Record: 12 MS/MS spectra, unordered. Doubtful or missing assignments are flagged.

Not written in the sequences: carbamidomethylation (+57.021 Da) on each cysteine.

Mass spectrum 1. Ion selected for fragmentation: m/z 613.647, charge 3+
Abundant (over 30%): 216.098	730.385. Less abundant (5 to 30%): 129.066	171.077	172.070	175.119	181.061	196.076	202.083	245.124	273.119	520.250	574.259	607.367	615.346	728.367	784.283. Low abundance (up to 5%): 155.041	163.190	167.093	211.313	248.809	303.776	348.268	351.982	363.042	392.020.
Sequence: no peptide assigned

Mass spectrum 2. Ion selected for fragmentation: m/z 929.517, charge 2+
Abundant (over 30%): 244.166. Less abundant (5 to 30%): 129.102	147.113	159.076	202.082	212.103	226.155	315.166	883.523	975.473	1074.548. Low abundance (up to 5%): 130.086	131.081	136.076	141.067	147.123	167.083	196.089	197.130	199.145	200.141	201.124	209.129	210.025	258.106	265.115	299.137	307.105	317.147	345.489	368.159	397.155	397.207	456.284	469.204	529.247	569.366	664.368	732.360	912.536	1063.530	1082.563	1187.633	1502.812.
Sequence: ASASSTNLKDVLSNLIPK (high)
Matched intensity: 82%
Protein: Citrate synthase, mitochondrial (Cs, Q9CZU6)
Residues: 26-43
Peak annotations:
y1-H2O: 129.102
y1-NH3: 130.086
a2: 131.081
b2-H2O: 141.067
y1: 147.113
b2: 159.076
internal LS: 201.124
internal SN: 202.082
b3-H2O: 212.103
y2-H2O: 226.155
y2: 244.166
b4-H2O: 299.137
internal LSN: 315.166
b4: 317.147
internal LKDV: 456.284
b8: 732.360
b10: 975.473
b11: 1074.548
b12: 1187.633

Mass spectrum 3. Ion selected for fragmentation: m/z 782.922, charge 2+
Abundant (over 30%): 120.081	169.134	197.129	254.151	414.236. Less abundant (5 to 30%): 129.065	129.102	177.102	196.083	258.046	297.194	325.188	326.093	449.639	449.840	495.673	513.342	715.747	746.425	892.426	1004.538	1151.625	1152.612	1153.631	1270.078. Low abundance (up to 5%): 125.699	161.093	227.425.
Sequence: KLDALTTGFGFPVGAA (low)
Peak annotations:
immonium F: 120.081
y2: 161.093
internal PVG: 254.151
internal PVGA: 325.188
y5: 414.236
b10: 1004.538
b11: 1151.625

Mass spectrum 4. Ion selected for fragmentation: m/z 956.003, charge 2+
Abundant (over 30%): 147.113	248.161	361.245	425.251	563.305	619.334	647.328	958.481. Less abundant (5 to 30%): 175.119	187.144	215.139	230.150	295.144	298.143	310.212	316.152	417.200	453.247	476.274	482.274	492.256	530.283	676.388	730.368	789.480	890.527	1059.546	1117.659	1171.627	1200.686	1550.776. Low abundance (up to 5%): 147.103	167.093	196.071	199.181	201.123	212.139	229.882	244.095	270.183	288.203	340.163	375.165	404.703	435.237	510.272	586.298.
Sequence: KN[-17.0265]GGLGHM[+15.9949]NITLLSDITK (moderate)
Peak annotations:
y1: 147.113
internal IT-CO: 187.144
internal LS: 201.123
internal IT: 215.139
y2-H2O: 230.150
y2: 248.161
internal LSD-H2O: 298.143
internal LSD: 316.152
b4: 340.163
y3: 361.245
internal SDIT: 417.200
a5: 425.251
b5-H2O: 435.237
b5: 453.247
y4: 476.274
a6: 482.274
b6-H2O: 492.256
b6: 510.272
y5: 563.305
a7: 619.334
b7: 647.328
y6: 676.388
b8-CH4SO: 730.368
y7: 789.480
y8: 890.527
y10: 1117.659
b12-CH4SO: 1171.627
y11-CH4SO: 1200.686
b15: 1550.776

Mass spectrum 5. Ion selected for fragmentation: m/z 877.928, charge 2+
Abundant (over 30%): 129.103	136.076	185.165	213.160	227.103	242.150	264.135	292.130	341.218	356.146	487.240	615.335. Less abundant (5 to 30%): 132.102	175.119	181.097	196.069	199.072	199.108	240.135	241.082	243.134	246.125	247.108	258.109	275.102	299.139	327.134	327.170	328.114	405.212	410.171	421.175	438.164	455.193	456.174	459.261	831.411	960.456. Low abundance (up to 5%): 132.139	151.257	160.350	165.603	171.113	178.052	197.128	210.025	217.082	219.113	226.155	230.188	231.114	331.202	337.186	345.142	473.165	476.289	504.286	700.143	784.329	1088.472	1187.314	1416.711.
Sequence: VLQYYQESEKPEEL (very high)
Matched intensity: 47%
Protein: Mitochondrial carrier homolog 2 (Mtch2, Q791V5)
Residues: 91-104
Peak annotations:
y1: 132.102
immonium Y: 136.076
a2: 185.165
b2: 213.160
y2-H2O: 243.134
b3: 341.218
internal QES: 345.142
internal PEE: 356.146
internal LQY: 405.212
internal YQE: 421.175
internal QYY: 455.193
a4: 476.289
y4: 487.240
b4: 504.286
y5: 615.335
y7: 831.411
y8: 960.456

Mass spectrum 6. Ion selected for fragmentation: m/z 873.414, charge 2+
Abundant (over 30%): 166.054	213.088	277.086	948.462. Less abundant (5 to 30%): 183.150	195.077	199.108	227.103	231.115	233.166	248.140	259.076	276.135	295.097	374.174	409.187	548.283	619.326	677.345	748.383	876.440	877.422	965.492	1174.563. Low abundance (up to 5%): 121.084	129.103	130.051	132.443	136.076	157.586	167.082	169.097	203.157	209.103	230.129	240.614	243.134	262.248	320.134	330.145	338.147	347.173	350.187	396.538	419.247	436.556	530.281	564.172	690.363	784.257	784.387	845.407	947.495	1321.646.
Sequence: QFAPIHAEAPEFIEM[+15.9949] (moderate)
Peak annotations:
y1: 166.054
internal AP: 169.097
internal PE-CO: 199.108
internal HA: 209.103
internal PE: 227.103
internal IE: 243.134
a2: 248.140
b2: 276.135
y2-H2O: 277.086
y2: 295.097
internal HAE-H2O: 320.134
b3-NH3: 330.145
internal HAE: 338.147
b3: 347.173
internal PEF: 374.174
internal HAEA: 409.187
internal PIHAE: 548.283
internal PIHAEA: 619.326
b6-NH3: 677.345
b7-NH3: 748.383
b8-H2O: 876.440
b8-NH3: 877.422
b9-NH3: 948.462
b9: 965.492
b11-NH3: 1174.563

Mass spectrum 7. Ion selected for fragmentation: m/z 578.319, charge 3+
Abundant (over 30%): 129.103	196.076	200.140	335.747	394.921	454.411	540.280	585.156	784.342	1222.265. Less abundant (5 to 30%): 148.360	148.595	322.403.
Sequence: KALDGLWNRHHVER with an M+2 precursor (low)
Peak annotations:
b2: 200.140
y4: 540.280

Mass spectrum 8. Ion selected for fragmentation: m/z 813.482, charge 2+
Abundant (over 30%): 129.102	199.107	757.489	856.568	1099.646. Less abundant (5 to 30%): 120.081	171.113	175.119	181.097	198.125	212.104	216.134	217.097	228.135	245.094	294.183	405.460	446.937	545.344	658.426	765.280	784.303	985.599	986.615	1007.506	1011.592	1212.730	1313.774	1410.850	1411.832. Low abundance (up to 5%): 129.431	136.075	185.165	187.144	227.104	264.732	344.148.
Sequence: SKPTLNEVVIVSAIR (very high)
Matched intensity: 54%
Protein: Acetyl-CoA acetyltransferase, mitochondrial (Acat1, Q8QZT1)
Residues: 32-46
Peak annotations:
y1: 175.119
b2-H2O: 198.125
b2-NH3: 199.107
b2: 216.134
internal LN: 228.135
y5: 545.344
y6: 658.426
y7: 757.489
y8: 856.568
y9: 985.599
y10: 1099.646
y11: 1212.730
y12: 1313.774
y13: 1410.850

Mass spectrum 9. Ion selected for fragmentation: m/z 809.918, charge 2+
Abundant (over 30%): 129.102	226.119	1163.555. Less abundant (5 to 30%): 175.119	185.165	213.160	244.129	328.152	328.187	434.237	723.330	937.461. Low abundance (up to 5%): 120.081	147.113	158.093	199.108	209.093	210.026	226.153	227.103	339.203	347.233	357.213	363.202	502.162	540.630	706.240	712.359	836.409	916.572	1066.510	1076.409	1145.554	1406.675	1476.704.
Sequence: VLDKPETLSSDASTR (very high)
Matched intensity: 68%
Protein: Very long-chain specific acyl-CoA dehydrogenase, mitochondrial (Acadvl, P50544)
Residues: 49-63
Peak annotations:
y1-NH3: 158.093
y1: 175.119
a2: 185.165
internal PE-CO: 199.108
internal PE-H2O: 209.093
b2: 213.160
internal KP: 226.153
internal PE: 227.103
internal DK: 244.129
internal PET: 328.152
b3: 328.187
internal LDK: 357.213
y3: 363.202
y4: 434.237
y7: 723.330
y8: 836.409
y9: 937.461
y10: 1066.510
y11-H2O: 1145.554
y11: 1163.555
y13: 1406.675

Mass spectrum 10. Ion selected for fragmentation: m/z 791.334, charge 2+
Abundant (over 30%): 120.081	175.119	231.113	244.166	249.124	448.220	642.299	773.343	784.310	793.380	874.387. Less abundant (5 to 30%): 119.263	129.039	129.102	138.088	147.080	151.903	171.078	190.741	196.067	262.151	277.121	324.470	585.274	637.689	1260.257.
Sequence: EFSTNETMGHSADR (very high)
Matched intensity: 54%
Protein: Trifunctional enzyme subunit beta, mitochondrial (Hadhb, Q99JY0)
Residues: 217-230
Peak annotations:
immonium F: 120.081
y1: 175.119
a2: 249.124
b2: 277.121
y4: 448.220
y5: 585.274
y6: 642.299
y7: 773.343
y8: 874.387

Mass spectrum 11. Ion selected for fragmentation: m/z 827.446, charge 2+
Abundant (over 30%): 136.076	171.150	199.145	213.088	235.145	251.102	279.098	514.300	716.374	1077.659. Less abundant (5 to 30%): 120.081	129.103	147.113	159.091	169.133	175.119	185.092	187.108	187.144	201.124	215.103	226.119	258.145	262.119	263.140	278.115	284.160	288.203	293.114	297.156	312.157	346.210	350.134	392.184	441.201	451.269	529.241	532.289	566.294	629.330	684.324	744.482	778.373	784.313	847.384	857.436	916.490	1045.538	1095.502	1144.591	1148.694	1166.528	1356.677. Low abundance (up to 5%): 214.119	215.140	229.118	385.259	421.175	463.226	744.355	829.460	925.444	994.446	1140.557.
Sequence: VVVPDVESLPSWAQK (very high)
Matched intensity: 34%
Protein: Long-chain-fatty-acid--CoA ligase 1 (Acsl1, P41216)
Residues: 601-615
Peak annotations:
y1-H2O: 129.103
y1: 147.113
immonium W: 159.091
a2: 171.150
b2: 199.145
y2-NH3: 258.145
internal VPD: 312.157
y3: 346.210
internal PDVE: 441.201
y4: 532.289
y6: 716.374
y7: 829.460
y8: 916.490
y9: 1045.538
y12: 1356.677

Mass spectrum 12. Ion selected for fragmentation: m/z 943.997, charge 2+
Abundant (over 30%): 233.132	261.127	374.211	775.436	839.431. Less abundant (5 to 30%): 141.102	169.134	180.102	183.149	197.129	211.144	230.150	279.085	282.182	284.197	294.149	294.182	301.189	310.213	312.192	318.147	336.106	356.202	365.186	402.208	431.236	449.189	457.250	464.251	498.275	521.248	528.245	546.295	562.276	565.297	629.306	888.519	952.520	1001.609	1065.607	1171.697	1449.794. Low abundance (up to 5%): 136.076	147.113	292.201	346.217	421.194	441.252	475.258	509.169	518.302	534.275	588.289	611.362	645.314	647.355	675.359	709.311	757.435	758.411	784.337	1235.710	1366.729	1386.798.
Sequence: MLLM[+31.9898]MGLLLPLTYAM[+15.9949]K (high)
Matched intensity: 39%
Protein: Cytochrome c1, heme protein, mitochondrial (Cyc1, Q9D0M3)
Residues: 292-307
Peak annotations:
immonium Y: 136.076
y1: 147.113
y2-CH4SO: 230.150
y2: 294.149
y3-CH4SO: 301.189
y3: 365.186
y4-CH4SO: 464.251
b4: 521.248
y4: 528.245
y5-CH4SO: 565.297
y5: 629.306
y12-NH3++: 675.359
b6: 709.311
y7-CH4SO: 775.436
y7: 839.431
y8-CH4SO: 888.519
y8: 952.520
y9-CH4SO: 1001.609
y9: 1065.607
y11: 1235.710

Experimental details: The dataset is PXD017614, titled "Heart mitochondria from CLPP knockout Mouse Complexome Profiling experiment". Source species: Mus musculus. Protease for the digest: trypsin. Spectra were acquired on Q Exactive. Peaks come from MaxQuant's processed lists, in which most multiply charged fragments are given as 1+.